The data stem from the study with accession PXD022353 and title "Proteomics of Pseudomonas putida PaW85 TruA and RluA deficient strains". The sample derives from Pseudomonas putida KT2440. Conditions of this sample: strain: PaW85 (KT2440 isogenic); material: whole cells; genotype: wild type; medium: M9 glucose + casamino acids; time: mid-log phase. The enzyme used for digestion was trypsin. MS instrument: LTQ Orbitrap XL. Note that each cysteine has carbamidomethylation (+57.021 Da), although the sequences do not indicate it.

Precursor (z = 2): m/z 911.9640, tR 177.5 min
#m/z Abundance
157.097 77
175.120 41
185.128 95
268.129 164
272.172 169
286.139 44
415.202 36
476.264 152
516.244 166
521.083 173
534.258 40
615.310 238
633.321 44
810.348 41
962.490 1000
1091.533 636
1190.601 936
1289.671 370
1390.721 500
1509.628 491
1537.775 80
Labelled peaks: 175.120 -> y1+ +R | 962.490 -> y8+ | 1091.533 -> y9+ +E | 1190.601 -> y10+ +V | 1289.671 -> y11+ +V | 1390.721 -> y12+ +T | 1537.775 -> y13+ +F | 286.139 -> b3+ +SPT | 534.258 -> b5+ +FT | 633.321 -> b6+ +V | 268.129 -> b3-H2O+ | 415.202 -> b4-H2O+ | 516.244 -> b5-H2O+ | 615.310 -> b6-H2O+ | 157.097 -> a2+
Best hit: SPTFTVVEPYEIGEVR
Certainty: 0.65
Runners-up: SPTFTVVEPYEIGDIR, probability 0.25
Different peptides fit this precursor.
Measured neutral mass: 1821.913 Da